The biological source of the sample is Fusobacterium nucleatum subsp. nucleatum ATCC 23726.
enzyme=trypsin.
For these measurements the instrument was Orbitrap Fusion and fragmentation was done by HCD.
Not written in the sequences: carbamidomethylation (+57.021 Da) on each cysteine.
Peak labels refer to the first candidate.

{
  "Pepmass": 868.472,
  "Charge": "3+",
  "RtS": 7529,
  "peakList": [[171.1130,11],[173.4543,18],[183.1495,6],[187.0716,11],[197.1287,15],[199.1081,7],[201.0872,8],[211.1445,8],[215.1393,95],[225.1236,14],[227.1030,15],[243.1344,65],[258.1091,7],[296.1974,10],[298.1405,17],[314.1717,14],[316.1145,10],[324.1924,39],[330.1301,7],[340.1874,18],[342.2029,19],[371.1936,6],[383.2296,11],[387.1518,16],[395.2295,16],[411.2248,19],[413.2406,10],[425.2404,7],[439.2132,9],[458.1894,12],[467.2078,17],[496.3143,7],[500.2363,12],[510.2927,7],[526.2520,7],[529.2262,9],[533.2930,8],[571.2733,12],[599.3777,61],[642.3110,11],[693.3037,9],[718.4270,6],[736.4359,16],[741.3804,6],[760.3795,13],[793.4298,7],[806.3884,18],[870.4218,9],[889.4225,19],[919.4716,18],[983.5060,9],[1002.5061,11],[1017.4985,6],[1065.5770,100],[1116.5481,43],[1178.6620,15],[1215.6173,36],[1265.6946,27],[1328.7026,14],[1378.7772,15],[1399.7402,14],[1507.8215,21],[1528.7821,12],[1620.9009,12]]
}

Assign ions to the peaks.
int(VA) at 171.1130, int(IP-CO) at 183.1495, int(GE) at 187.0716, int(PT) at 199.1081, int(EA) at 201.0872, int(IP) at 211.1445, a2 at 215.1393, b2-H2O at 225.1236, int(PE) at 227.1030, b2 at 243.1344, int(AGE) at 258.1091, int(EAL) at 314.1717, int(GEE) at 316.1145, b3-H2O at 324.1924, int(EEA) at 330.1301, int(PEI) at 340.1874, b3 at 342.2029, int(AGEE) at 387.1518, b4-H2O at 395.2295, b4 at 413.2406, y7-H2O^2 at 425.2404, int(PTMH) at 467.2078, y9^2 at 533.2930, y5 at 599.3777, int(PTMHPE) at 693.3037, y6-H2O at 718.4270, y6 at 736.4359, b9 at 870.4218, b10 at 983.5060, y9 at 1065.5770, y10 at 1178.6620, y11 at 1265.6946, y12 at 1378.7772, y13 at 1507.8215, y14 at 1620.9009

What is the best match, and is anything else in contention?
  EIVAAGEEALIELSIPTMHPEIIK: confident